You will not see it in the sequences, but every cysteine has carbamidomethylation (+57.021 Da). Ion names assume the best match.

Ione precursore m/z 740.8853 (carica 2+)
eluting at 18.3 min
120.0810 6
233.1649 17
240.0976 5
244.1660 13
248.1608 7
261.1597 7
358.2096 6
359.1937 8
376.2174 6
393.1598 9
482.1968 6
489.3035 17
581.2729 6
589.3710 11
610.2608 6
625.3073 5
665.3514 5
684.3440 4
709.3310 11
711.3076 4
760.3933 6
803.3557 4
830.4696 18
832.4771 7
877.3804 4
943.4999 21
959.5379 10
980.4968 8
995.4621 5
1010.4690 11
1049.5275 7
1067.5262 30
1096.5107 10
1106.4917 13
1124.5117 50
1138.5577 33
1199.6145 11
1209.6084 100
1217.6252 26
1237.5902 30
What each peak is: y2 +PK at 244.1660, y9 at 980.4968, y10 +S at 1067.5262, y11 +A at 1138.5577, y13^2 +TQ at 684.3440, b10 at 1010.4690, b11 +N at 1124.5117, b12 +L at 1237.5902, y10-H2O at 1049.5275, y12-NH3^2 at 625.3073, b11-H2O at 1106.4917, a11 at 1096.5107
Putative peptide: LTQASSIDTANLPK + a sodium ion in place of a proton (+21.982 Da) (site open) (probable)
Source protein: Alpha-glucan water dikinase-like N-terminal Ig-like domain-containing protein (PPAR00522_LOCUS14156, A0A7S0V7M8)

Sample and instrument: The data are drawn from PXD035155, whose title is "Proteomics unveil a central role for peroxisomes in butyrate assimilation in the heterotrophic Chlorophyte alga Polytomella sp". The sample was prepared from Polytomella sp. SAG 198.80. Digest: trypsin. Tandem mass spectra were obtained on Q Exactive HF.